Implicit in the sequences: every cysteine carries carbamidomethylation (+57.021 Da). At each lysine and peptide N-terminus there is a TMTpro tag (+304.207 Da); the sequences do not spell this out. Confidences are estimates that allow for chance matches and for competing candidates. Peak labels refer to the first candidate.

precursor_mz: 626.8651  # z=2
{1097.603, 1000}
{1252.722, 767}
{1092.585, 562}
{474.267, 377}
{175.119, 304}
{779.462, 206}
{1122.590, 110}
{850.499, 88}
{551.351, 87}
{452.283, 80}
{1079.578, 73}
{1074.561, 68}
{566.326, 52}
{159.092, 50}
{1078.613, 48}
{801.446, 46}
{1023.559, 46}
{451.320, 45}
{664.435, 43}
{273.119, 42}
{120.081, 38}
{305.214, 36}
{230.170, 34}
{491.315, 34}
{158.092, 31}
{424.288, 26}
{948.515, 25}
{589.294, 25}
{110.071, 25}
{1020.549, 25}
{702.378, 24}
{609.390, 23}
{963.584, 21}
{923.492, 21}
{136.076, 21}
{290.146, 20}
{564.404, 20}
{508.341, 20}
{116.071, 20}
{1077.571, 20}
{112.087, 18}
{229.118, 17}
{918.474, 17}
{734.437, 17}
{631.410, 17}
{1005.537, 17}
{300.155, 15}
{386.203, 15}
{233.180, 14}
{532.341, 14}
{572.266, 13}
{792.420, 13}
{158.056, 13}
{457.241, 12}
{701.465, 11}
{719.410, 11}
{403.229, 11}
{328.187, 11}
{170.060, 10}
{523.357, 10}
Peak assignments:
y1 +R 175.119
y2 +D 290.146
y3 +L 403.229
y4 +A 474.267
y5 +D 589.294
y6 +L 702.378
y7 +V 801.446
b1 +F 452.283
b2 +V 551.351
b3 +L 664.435
b4 +D 779.462
b5 +A 850.499
b6 +L 963.584
b7 +D 1078.613
y1-NH3 158.092
y2-NH3 273.119
y3-NH3 386.203
y4-NH3 457.241
y5-NH3 572.266
a1 424.288
a2 523.357
prec 1252.722
internal LDA 300.155
internal VLD 328.187
imm(R-NH3) 112.087
imm(F) 120.081
tag ion 305.214
Sequence: FVLDALDR
Confidence: 0.99
Molecular formula: C51[13C]7H94N12[15N]2O16 | Mass error: +0.7 ppm | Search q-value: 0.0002 | Source protein: Ankyrin repeat domain 63 (Ankrd63, A0A8I6AAG2) | Location: 30-37 | Species: Rattus norvegicus | Observed mass: 1251.716 Da

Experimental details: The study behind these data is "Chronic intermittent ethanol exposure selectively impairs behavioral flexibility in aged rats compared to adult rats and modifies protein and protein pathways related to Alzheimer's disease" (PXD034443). Taxonomy: Rattus norvegicus. Sample details: material: hippocampus; time: young adult (8 weeks old at start); tmt mix: ethanol gavage and water gavage rats; fraction: 6. The protease here was trypsin. Acquisition was done on Q Exactive HF.